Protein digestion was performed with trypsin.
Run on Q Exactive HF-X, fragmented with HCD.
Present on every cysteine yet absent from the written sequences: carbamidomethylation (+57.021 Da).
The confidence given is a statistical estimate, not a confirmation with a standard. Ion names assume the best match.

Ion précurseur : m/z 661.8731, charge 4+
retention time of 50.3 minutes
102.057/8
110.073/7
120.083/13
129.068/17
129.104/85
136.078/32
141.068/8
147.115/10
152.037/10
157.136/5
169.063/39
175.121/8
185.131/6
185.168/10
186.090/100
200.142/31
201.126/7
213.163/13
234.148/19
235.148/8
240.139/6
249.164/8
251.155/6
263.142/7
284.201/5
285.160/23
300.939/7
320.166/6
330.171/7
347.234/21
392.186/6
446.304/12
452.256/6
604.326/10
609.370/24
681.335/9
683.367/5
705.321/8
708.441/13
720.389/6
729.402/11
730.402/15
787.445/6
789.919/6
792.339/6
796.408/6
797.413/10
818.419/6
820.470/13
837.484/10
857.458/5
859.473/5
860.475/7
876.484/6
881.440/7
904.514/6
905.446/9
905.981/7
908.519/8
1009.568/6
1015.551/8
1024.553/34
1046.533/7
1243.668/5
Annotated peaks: 147.115 y1; 234.148 y2; 347.234 y3; 446.304 y4; 609.370 y5; 708.441 y6; 837.484 y7; 908.519 y8; 1009.568 y9; 1243.668 y11; 789.919 y14^2; 1024.553 y19^2; 683.367 y19^3; 787.445 y22^3; 820.470 y23^3; 186.090 b2; 285.160 b3; 129.104 y1-H2O; 1015.551 y19-H2O^2; 169.063 b2-NH3; 452.256 b5-NH3; 860.475 b17-NH3^2; 157.136 internal LA-CO; 185.131 internal LA; 185.168 internal VL-CO; 200.142 internal AK; 201.126 internal LS; 213.163 internal VL; 235.148 internal VY-CO; 263.142 internal VY; 284.201 internal VLA; 320.166 internal FTA; 392.186 internal EVY; 102.057 immonium E; 110.073 immonium H; 120.083 immonium F; 136.078 immonium Y
ID: GQVLAKPGTITPHTSFTAEVYVLSK (99%)
Modified residues: none
Elemental formula: C121H194N30O36
Precursor error: +13.6 ppm
Bond coverage: 14 of 24
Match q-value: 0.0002
Source protein: Elongation factor Tu (tuf, A0A1D2KGU1)
Species: Brochothrix thermosphacta
Precursor neutral mass: 2643.463 Da
Residues whose order the peaks leave open: G1-Q2, L4-K6, P7-T11, P12-T14, S15-F16